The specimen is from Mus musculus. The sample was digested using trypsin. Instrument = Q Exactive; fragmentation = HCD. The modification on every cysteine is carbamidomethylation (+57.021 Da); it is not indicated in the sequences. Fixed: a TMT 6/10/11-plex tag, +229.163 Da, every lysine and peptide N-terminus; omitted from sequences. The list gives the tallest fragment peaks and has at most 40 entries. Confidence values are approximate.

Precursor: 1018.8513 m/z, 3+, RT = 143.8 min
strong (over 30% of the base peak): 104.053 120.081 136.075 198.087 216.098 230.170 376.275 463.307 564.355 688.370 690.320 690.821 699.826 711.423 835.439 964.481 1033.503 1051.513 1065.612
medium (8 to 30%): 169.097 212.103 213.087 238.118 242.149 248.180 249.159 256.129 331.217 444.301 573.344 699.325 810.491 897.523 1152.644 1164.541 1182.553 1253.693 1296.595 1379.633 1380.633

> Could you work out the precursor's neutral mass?
3053.532 Da, obtained as 3 × (m/z − 1.00728).

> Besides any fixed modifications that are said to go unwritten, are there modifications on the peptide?
No, none to report.

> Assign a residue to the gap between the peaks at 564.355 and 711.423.
A residue mass of 147.068, that of phenylalanine (F), matches the observed gap of 147.068.

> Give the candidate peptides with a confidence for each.
TIEDFESMNTYLQTSPASVFTSK
Certainty: 0.99

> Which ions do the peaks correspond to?
y1 +K = 376.275, y2 +S = 463.307, y3 +T = 564.355, y4 +F = 711.423, y5 +V = 810.491, y6 +S = 897.523, y8 +PA = 1065.612, y9 +S = 1152.644, y10 +T = 1253.693, b1 +T = 331.217, b2 +I = 444.301, b3 +E = 573.344, b4 +D = 688.370, b5 +F = 835.439, b6 +E = 964.481, b7 +S = 1051.513, b8 +M = 1182.553, b9 +N = 1296.595, b7-H2O = 1033.503, b8-H2O = 1164.541, b10-H2O = 1379.633, int PA = 169.097, int NT-H2O = 198.087, int NT = 216.098, int SPA-H2O = 238.118, int LQ = 242.149, int SPA = 256.129, imm. M = 104.053, imm. F = 120.081, imm. Y = 136.075, cleaved tag = 230.170, b10-H2O M+1 = 1380.633